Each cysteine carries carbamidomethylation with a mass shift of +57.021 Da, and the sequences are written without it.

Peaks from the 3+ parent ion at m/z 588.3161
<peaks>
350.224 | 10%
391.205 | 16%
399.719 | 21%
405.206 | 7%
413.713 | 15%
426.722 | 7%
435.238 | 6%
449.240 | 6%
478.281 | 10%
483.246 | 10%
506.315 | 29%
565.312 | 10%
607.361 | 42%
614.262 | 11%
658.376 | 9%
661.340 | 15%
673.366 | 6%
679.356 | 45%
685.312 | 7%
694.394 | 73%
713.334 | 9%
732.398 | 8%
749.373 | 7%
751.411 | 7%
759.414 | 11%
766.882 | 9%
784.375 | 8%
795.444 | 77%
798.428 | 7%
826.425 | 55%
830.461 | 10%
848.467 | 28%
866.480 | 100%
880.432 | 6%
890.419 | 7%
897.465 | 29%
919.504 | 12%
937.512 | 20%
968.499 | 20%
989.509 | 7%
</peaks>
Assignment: IVHQSNFAATSTFIAR 99%
Calculated monoisotopic mass: 1761.9162 Da
Measured neutral mass: 1761.926 Da
Residues whose order the peaks leave open: I1-H3, F13-R16
Marked peaks: 506.315 (y4), 607.361 (y5), 694.394 (y6), 795.444 (y7), 866.480 (y8), 937.512 (y9), 350.224 (b3), 478.281 (b4), 565.312 (b5), 679.356 (b6), 826.425 (b7), 413.713 (b7++), 897.465 (b8), 449.240 (b8++), 968.499 (b9), 848.467 (y8-H2O), 919.504 (y9-H2O), 766.882 (y14-H2O++), 661.340 (b6-H2O), 405.206 (b7-NH3++), 880.432 (b8-NH3), 798.428 (a7)

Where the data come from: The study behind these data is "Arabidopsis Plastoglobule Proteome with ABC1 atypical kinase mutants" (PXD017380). Material from Arabidopsis thaliana was analysed. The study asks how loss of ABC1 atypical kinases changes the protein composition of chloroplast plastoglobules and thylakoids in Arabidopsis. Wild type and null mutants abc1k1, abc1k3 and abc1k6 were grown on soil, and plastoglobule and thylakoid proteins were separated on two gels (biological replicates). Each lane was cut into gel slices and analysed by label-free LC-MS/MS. The sample: strain: Col-0; time: 2.5 weeks growth; medium: soil, 16 hour photoperiod. Digestion protease: trypsin. Instrument = Q Exactive.